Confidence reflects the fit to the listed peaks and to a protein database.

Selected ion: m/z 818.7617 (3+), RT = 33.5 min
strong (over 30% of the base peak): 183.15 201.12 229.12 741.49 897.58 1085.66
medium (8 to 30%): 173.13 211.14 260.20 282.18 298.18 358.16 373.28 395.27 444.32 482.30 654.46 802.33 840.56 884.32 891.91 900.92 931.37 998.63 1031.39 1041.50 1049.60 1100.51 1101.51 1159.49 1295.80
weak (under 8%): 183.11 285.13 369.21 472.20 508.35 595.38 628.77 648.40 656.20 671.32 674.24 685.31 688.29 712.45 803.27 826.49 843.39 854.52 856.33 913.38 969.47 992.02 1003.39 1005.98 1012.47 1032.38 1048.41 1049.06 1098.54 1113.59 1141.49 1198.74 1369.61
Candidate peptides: {"DLENC[Carbamidomethyl]DHFKPISTGVSPLALIK": 0.99}
Mods: carbamidomethylation on C5
Error: +0.3 ppm
Explained intensity: 77%
Neutral mass: 2453.263 Da
Order not shown by the fragments: D1-L2, C5-H7, P17-L18, I21-K22
Peak identities:
183.15	internal PI-CO
201.12	a2
211.14	internal PI
229.12	b2
260.20	y2
282.18	internal PLA
285.13	internal HF
298.18	internal PIS
358.16	b3
369.21	internal SPLA
373.28	y3
395.27	internal PLAL
444.32	y4
472.20	b4
628.77	b10++
648.40	y13++
654.46	y6
685.31	b11++
712.45	y14++
741.49	y7
840.56	y8
856.33	a7
884.32	b7
891.91	b16-H2O++
897.58	y9
900.92	b16++
998.63	y10
1003.39	a8
1005.98	b18++
1031.39	b8
1041.50	b19++
1049.06	y19++
1085.66	y11
1113.59	y20++
1159.49	b9
1198.74	y12
1295.80	y13

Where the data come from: The material is from Ursus arctos arctos. Plasma proteomics of wild subadult Scandinavian brown bears sampled during hibernation (winter) and in the active state (summer). Paired winter and summer samples from the same bears allow identification of proteins linked to hibernation physiology. Sample conditions: material: blood plasma (EDTA); extract: 50K MWCO filter permeate. The protease used was trypsin. Fragmentation: HCD; instrument: Q Exactive HF.